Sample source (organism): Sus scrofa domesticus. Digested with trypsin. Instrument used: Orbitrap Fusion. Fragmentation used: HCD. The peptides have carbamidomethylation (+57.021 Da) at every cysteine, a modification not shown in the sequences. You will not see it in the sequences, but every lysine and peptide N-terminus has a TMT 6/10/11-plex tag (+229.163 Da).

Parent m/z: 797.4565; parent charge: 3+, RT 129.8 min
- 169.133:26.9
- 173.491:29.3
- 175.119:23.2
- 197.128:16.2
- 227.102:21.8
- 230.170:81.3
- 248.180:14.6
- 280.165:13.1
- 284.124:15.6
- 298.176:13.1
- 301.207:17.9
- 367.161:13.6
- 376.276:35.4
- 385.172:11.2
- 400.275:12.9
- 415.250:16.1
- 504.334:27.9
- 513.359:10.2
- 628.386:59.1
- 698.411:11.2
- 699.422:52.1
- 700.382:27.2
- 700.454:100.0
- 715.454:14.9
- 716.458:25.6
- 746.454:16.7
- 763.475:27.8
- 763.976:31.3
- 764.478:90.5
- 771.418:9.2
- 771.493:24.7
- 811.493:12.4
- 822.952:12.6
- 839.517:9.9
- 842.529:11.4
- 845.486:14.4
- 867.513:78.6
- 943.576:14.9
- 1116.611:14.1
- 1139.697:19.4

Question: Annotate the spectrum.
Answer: [(169.133, "internal-PV-CO"), (197.128, "internal-PV"), (227.102, "internal-PE"), (230.170, "cleaved tag"), (280.165, "internal-TPV-H2O"), (284.124, "internal-DAP"), (298.176, "internal-TPV"), (301.207, "b1+"), (376.276, "y1+"), (385.172, "internal-PEGT"), (400.275, "b2+"), (504.334, "y2+"), (513.359, "b3+"), (628.386, "b4+"), (699.422, "b5+"), (700.454, "y4+"), (771.493, "y5+"), (839.517, "a7+"), (842.529, "y6+"), (867.513, "b7+"), (943.576, "y7+"), (1139.697, "y9+")]

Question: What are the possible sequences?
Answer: AVLDAPAPEGTPVTAAPVQK (prob. 90%)

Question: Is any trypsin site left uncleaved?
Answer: None were missed.

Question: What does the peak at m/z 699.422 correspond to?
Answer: That peak, m/z 699.422, is b5+: the first 5 residues (AVLDA), charge 1+.